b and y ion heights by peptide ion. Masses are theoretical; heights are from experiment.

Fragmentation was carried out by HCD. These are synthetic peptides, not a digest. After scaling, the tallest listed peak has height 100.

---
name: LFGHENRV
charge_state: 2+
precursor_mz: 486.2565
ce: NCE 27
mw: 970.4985
peaks:
- [261.160, 15, "b2"]
- [274.187, 1, "y2"]
- [318.181, 3, "b3"]
- [327.670, 37, "y5++"]
- [356.180, 80, "y6++"]
- [388.230, 14, "y3"]
- [427.717, 6, "b7++"]
- [429.714, 82, "y7++"]
- [455.240, 5, "b4"]
- [517.273, 29, "y4"]
- [584.283, 4, "b5"]
- [654.332, 13, "y5"]
- [711.353, 100, "y6"]
- [858.422, 18, "y7"]

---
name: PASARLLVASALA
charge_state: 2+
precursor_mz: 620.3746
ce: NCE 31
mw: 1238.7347
peaks:
- [169.097, 10, "b2"]
- [203.139, 50, "y2"]
- [256.129, 4, "b3"]
- [274.176, 4, "y3"]
- [355.221, 14, "b7++"]
- [361.208, 2, "y4"]
- [404.756, 31, "b8++"]
- [432.245, 2, "y5"]
- [440.274, 46, "b9++"]
- [483.267, 2, "b5"]
- [483.790, 71, "b10++"]
- [519.309, 31, "b11++"]
- [531.314, 2, "y6"]
- [575.851, 4, "b12++"]
- [596.352, 5, "b6"]
- [709.436, 18, "b7"]
- [808.504, 26, "b8"]
- [879.541, 23, "b9"]
- [966.573, 18, "b10"]
- [1037.610, 100, "b11"]
- [1071.652, 6, "y11"]
- [1142.689, 2, "y12"]

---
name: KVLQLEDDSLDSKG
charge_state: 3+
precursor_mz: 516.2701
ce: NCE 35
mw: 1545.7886
peaks:
- [204.134, 41, "y2"]
- [228.171, 8, "b2"]
- [235.160, 7, "b4++"]
- [260.142, 7, "y5++"]
- [291.166, 76, "y3"]
- [303.658, 1, "y6++"]
- [341.255, 30, "b3"]
- [406.193, 100, "y4"]
- [469.313, 41, "b4"]
- [519.277, 35, "y5"]
- [582.397, 37, "b5"]
- [606.309, 28, "y6"]
- [711.440, 8, "b6"]
- [721.336, 14, "y7"]
- [826.467, 7, "b7"]
- [836.363, 27, "y8"]
- [941.494, 8, "b8"]
- [965.406, 6, "y9"]
- [1028.526, 6, "b9"]

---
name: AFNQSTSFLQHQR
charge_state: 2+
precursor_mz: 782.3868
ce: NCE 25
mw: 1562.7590
peaks:
- [175.119, 13, "y1"]
- [219.113, 12, "b2"]
- [303.178, 27, "y2"]
- [333.156, 13, "b3"]
- [440.236, 38, "y3"]
- [461.214, 13, "b4"]
- [548.246, 7, "b5"]
- [568.295, 32, "y4"]
- [616.313, 17, "y10++"]
- [649.294, 4, "b6"]
- [673.334, 100, "y11++"]
- [681.379, 20, "y5"]
- [746.868, 23, "y12++"]
- [828.448, 24, "y6"]
- [915.480, 44, "y7"]
- [996.479, 5, "b9"]
- [1016.527, 48, "y8"]
- [1103.559, 60, "y9"]
- [1124.537, 7, "b10"]
- [1231.618, 12, "y10"]
- [1261.596, 5, "b11"]
- [1345.661, 12, "y11"]
- [1389.655, 5, "b12"]

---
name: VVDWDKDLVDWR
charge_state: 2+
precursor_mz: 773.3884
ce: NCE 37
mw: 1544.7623
peaks:
- [175.119, 11, "y1"]
- [199.144, 9, "b2"]
- [314.171, 11, "b3"]
- [361.198, 100, "y2"]
- [466.253, 2, "y7++"]
- [476.225, 5, "y3"]
- [575.294, 4, "y4"]
- [616.807, 2, "y9++"]
- [674.320, 1, "y10++"]
- [688.378, 15, "y5"]
- [803.405, 14, "y6"]
- [858.399, 2, "b7"]
- [931.500, 13, "y7"]
- [1046.526, 12, "y8"]
- [1232.606, 4, "y9"]
- [1347.633, 6, "y10"]

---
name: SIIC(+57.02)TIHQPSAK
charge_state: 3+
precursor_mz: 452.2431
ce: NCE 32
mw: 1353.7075
peaks:
- [147.113, 38, "y1"]
- [201.123, 56, "b2"]
- [218.150, 17, "y2"]
- [305.182, 8, "y3"]
- [314.207, 3, "b3"]
- [334.180, 17, "y6++"]
- [390.722, 9, "y7++"]
- [402.235, 76, "y4"]
- [441.246, 15, "y8++"]
- [521.261, 100, "y9++"]
- [530.293, 17, "y5"]
- [569.290, 10, "b10++"]
- [577.803, 73, "y10++"]
- [604.808, 7, "b11++"]
- [634.345, 4, "y11++"]
- [667.352, 57, "y6"]
- [780.436, 22, "y7"]
- [881.484, 53, "y8"]
- [1041.515, 15, "y9"]

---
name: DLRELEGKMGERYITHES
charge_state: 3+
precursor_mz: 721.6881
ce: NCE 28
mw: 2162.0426
peaks:
- [106.050, 33, "y1"]
- [229.118, 33, "b2"]
- [372.151, 50, "y3"]
- [473.199, 33, "y4"]
- [704.338, 67, "y12++"]
- [756.389, 33, "b6"]
- [789.391, 33, "b13++"]
- [845.933, 67, "b14++"]
- [896.457, 100, "b15++"]
- [964.986, 100, "b16++"]

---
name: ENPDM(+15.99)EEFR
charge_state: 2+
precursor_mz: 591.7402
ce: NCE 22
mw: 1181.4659
peaks:
- [175.119, 2, "y1"]
- [244.093, 10, "b2"]
- [322.187, 5, "y2"]
- [451.230, 3, "y3"]
- [470.197, 100, "y7++"]
- [527.219, 3, "y8++"]
- [580.273, 5, "y4"]
- [727.308, 4, "y5"]
- [842.335, 3, "y6"]
- [939.388, 28, "y7"]

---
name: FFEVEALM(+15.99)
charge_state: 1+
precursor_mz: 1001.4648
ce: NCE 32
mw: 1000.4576
peaks:
- [166.053, 81, "y1"]
- [279.137, 63, "y2"]
- [295.144, 74, "b2"]
- [350.174, 19, "y3"]
- [424.187, 100, "b3"]
- [479.217, 8, "y4"]
- [523.255, 19, "b4"]
- [578.285, 4, "y5"]
- [652.298, 10, "b5"]
- [723.335, 13, "b6"]

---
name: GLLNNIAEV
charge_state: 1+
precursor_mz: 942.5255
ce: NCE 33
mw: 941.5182
peaks:
- [171.113, 41, "b2"]
- [247.129, 8, "y2"]
- [284.197, 68, "b3"]
- [318.166, 14, "y3"]
- [398.240, 54, "b4"]
- [431.250, 5, "y4"]
- [512.283, 100, "b5"]
- [625.367, 81, "b6"]
- [696.404, 16, "b7"]
- [825.446, 11, "b8"]

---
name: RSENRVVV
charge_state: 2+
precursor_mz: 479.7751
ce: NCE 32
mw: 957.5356
peaks:
- [118.086, 13, "y1"]
- [217.155, 29, "y2"]
- [244.140, 9, "b2"]
- [322.167, 100, "b5++"]
- [358.208, 9, "y6++"]
- [371.701, 27, "b6++"]
- [373.183, 44, "b3"]
- [421.236, 52, "b7++"]
- [472.324, 5, "y4"]
- [487.226, 20, "b4"]
- [586.367, 50, "y5"]
- [715.410, 18, "y6"]
- [802.442, 70, "y7"]

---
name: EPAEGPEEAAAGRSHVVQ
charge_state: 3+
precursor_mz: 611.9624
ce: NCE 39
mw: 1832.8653
peaks:
- [147.076, 100, "y1"]
- [227.103, 62, "b2"]
- [246.145, 53, "y2"]
- [298.140, 15, "b3"]
- [345.213, 2, "y3"]
- [427.182, 17, "b4"]
- [427.236, 4, "y8++"]
- [482.272, 6, "y4"]
- [484.204, 12, "b5"]
- [562.794, 3, "y11++"]
- [569.304, 2, "y5"]
- [581.257, 4, "b6"]
- [627.315, 3, "y12++"]
- [675.842, 4, "y13++"]
- [704.352, 6, "y14++"]
- [710.299, 3, "b7"]
- [725.405, 5, "y6"]
- [745.337, 2, "b15++"]
- [782.427, 37, "y7"]
- [853.464, 46, "y8"]
- [924.501, 56, "y9"]
- [995.538, 49, "y10"]
- [1124.581, 30, "y11"]
- [1253.623, 13, "y12"]

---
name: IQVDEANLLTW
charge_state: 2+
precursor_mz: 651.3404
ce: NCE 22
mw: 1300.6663
peaks:
- [205.097, 74, "y1"]
- [242.150, 20, "b2"]
- [306.145, 100, "y2"]
- [341.218, 8, "b3"]
- [419.229, 12, "y3"]
- [585.288, 6, "b5"]
- [646.356, 4, "y5"]
- [656.325, 9, "b6"]
- [770.368, 14, "b7"]
- [883.452, 35, "b8"]
- [996.536, 38, "b9"]
- [1097.584, 31, "b10"]